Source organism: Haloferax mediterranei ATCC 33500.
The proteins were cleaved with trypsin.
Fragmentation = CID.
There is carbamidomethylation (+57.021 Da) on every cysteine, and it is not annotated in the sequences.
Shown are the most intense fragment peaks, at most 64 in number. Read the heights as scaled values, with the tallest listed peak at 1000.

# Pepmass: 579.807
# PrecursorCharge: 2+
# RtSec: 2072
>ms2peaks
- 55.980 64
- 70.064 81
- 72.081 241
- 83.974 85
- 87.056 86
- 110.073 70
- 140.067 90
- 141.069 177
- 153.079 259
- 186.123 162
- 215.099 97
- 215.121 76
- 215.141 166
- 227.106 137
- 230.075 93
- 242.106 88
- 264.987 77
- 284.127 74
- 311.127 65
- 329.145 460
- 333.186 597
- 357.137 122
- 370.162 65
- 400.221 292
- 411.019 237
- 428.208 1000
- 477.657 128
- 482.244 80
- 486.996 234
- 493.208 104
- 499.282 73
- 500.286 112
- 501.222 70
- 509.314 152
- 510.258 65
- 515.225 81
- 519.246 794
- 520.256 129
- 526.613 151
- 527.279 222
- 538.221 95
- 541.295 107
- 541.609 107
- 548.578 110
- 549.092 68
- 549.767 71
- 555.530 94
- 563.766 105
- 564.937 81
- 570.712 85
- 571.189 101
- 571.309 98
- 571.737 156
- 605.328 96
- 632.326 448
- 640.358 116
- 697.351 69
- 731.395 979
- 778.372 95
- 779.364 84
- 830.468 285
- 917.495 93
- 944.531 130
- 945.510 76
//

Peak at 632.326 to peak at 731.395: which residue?
The residue mass of valine (V) is 99.068, which matches the gap of 99.069.

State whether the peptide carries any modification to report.
Negative.

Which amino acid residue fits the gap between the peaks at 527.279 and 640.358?
The spacing comes out at 113.079. That corresponds to leucine or isoleucine (L/I), residue mass 113.084.

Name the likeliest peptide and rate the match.
VDNVVIGEGTR, probability 99%

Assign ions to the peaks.
imm. V: 72.081
imm. N: 87.056
b2: 215.099
int DN: 230.075
b3-H2O: 311.127
b3: 329.145
y3: 333.186
b4: 428.208
a5: 499.282
b5-NH3: 510.258
y5: 519.246
b5: 527.279
y6: 632.326
b6: 640.358
y7: 731.395
y8: 830.468
y9: 944.531

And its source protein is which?
Branched-chain-amino-acid aminotransferase (ilvE2, I3R1E3), residues 270 to 280.